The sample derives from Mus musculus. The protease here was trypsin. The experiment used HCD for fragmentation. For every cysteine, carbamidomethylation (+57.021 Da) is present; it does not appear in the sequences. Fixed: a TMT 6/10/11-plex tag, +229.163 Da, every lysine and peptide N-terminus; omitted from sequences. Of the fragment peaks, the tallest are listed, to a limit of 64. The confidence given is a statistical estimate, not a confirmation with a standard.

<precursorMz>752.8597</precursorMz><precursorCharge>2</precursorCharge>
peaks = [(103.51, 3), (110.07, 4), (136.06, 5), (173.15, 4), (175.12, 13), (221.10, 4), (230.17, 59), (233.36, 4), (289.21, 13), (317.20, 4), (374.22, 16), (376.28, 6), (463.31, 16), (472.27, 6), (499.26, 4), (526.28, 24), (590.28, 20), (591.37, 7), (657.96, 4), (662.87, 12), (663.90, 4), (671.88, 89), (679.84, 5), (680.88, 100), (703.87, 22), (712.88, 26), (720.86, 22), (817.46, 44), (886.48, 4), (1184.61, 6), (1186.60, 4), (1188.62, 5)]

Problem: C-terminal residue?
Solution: K = lysine.

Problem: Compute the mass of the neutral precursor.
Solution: Applying (m/z − 1.00728) × 2 yields 1503.705 Da.

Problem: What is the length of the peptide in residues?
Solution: Number of residues: 9.

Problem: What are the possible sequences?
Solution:
#1 SGM[Oxidation]S[Phospho]PEQSK (confidence 99%)

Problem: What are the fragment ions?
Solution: 230.17 (whole tag) | 289.21 (a1) | 317.20 (b1) | 374.22 (b2) | 376.28 (y1) | 463.31 (y2) | 590.28 (b4-H3PO4) | 591.37 (y3) | 703.87 (precursor-H3PO4++) | 720.86 (precursor-CH4SO++) | 817.46 (y5) | 886.48 (y6-H3PO4)

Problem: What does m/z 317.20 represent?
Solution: Assignment for m/z 317.20: b1, i.e. the first residue (S), charge 1+.

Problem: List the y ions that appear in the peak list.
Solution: y1, y2, y3 and y5.

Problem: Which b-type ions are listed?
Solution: b1 and b2.